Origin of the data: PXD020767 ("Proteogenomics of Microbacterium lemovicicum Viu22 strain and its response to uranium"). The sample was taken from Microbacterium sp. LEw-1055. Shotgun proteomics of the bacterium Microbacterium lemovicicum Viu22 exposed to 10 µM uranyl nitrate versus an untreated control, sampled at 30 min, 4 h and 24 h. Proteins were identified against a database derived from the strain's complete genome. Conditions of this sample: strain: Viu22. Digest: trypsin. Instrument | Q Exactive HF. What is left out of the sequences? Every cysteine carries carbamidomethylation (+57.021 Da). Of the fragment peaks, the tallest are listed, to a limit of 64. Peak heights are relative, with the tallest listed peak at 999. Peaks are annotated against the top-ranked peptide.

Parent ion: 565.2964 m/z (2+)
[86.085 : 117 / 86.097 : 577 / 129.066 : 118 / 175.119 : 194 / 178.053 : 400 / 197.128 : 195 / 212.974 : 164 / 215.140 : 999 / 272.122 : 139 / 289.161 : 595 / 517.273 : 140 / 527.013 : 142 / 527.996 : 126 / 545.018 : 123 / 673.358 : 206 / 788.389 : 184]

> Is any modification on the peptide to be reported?
No, nothing to report.

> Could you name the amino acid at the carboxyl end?
Arginine, R.

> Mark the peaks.
175.119 y1 +R; 289.161 y2 +N; 517.273 y4 +ID; 673.358 y6 +GV; 788.389 y7 +D; 215.140 a2; 272.122 int(VDG); 86.097 Imm-L/I

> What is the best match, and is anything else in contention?
EIVDGVIDNR (prob. 99%)

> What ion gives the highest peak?
m/z: 215.140 | Ion: a2 | Description: the first 2 residues (EI), charge 1+, minus CO

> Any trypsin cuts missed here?
It has none.

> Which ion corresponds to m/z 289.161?
The peak at m/z 289.161 is the ion y2, which here means the last 2 residues (NR), charge 1+.